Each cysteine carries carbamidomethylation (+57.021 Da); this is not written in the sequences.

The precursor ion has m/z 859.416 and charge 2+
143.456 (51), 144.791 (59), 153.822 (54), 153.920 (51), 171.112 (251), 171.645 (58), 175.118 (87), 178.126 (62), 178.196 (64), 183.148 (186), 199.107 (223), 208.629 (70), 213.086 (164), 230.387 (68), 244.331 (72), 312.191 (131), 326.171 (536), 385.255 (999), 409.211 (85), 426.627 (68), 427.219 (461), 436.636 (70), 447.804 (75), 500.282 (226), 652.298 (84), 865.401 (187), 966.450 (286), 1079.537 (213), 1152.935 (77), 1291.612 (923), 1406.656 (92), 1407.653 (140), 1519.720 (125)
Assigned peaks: {"175.118": "y1", "385.255": "y3", "500.282": "y4", "865.401": "y7", "966.450": "y8", "1079.537": "y9", "1291.612": "y11", "1519.720": "y13", "199.107": "b2", "312.191": "b3", "427.219": "b4", "409.211": "b4-H2O", "171.112": "a2", "213.086": "int. DP", "326.171": "int. PLD"}
First choice: TPLDPDITYSDDPLR
Estimated confidence: near certain, 99%
Molecular formula: C75H116N18O28
Cleavages seen: 9 of 14
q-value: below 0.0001
Organism: Flavobacterium johnsoniae
Neutral mass: 1716.817 Da

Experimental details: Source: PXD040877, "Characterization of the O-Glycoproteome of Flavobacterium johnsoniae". Biological source: Flavobacterium johnsoniae UW101. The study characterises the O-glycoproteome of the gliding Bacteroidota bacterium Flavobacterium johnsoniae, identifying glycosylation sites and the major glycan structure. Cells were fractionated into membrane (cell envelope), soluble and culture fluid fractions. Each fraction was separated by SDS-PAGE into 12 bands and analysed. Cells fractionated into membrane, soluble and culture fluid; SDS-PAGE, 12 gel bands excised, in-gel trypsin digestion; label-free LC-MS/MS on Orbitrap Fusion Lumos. Recorded for this sample: strain: UW101; extract: SDS-PAGE gel bands, trypsin digest. Proteolytic enzyme: trypsin. Acquisition instrument: Orbitrap Fusion Lumos.